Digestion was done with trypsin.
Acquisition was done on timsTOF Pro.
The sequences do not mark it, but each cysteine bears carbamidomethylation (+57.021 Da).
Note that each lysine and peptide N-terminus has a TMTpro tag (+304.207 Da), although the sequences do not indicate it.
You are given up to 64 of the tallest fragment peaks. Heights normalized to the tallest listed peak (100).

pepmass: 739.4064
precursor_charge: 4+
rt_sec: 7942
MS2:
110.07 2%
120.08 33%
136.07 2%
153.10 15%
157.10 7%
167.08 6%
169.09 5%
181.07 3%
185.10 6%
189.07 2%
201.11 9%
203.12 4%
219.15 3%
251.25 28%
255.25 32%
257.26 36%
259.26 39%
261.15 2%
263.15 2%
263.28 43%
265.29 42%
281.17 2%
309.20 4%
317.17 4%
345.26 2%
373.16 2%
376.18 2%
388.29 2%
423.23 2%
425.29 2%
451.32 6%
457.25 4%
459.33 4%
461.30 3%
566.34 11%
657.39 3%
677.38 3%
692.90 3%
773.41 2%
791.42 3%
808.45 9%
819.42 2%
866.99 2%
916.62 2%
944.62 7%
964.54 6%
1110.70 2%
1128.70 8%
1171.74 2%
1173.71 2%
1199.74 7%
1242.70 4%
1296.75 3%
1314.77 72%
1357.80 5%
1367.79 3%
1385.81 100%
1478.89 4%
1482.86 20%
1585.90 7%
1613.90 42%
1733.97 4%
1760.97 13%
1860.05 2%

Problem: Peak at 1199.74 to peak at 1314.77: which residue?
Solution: The interval measures 115.03 and matches aspartate (D), residue mass 115.03.

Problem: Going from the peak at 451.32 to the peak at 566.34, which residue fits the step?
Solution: gap=115.02; residue=aspartate (D); residue mass=115.03

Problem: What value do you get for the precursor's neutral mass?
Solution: 2953.596 Da, which is the difference m/z − 1.00728 multiplied by 4.

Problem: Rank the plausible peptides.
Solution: RVIISAPSADAPMFVMGVNQDK 99%

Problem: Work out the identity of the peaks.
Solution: 451.32 = y1 | 566.34 = y2 | 808.45 = y4 | 964.54 = y6 | 944.62 = b6 | 1128.70 = b8 | 1199.74 = b9 | 1314.77 = b10 | 1385.81 = b11 | 1482.86 = b12 | 1613.90 = b13 | 1760.97 = b14 | 1860.05 = b15 | 677.38 = y3-NH3 | 791.42 = y4-NH3 | 1110.70 = b8-H2O | 1296.75 = b10-H2O | 1367.79 = b11-H2O | 1171.74 = a9 | 1585.90 = a13 | 157.10 = int. GV | 189.07 = int. MG | 120.08 = immonium F